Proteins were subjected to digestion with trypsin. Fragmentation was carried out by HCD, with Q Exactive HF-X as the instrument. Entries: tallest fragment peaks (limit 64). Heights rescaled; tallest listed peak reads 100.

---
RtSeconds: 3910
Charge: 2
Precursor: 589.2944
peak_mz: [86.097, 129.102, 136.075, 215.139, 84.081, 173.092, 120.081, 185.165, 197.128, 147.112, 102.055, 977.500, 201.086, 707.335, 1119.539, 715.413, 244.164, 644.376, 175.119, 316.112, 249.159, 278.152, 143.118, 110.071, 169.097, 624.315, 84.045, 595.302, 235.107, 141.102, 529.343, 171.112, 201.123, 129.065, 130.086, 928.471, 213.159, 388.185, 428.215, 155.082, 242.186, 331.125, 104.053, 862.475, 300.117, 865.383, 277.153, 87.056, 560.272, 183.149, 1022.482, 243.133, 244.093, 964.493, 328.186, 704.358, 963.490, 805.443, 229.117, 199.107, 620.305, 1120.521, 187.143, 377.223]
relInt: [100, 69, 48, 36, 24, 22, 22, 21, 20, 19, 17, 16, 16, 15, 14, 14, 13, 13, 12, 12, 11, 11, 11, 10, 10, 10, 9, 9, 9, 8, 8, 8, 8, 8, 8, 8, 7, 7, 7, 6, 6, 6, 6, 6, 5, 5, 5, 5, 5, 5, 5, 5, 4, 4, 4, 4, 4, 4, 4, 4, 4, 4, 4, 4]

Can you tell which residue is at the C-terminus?
Arginine, i.e. R.

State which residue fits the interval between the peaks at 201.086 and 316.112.
It works out to 115.026, which fits aspartate (D) (residue mass 115.027).

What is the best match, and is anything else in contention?
AEDFADQILR [near certain, 99%]

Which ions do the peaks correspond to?
mz,ion
175.119,y1
529.343,y4
644.376,y5
715.413,y6
862.475,y7
977.500,y8
201.086,b2
316.112,b3
173.092,a2
428.215,ADQI internal
84.045,Imm-E-H2O
86.097,Imm-L/I
102.055,Imm-E
120.081,Imm-F

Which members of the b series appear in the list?
b2 and b3.

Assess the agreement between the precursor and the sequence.
The deviation from the calculated m/z of 589.2960 is -2.8 ppm.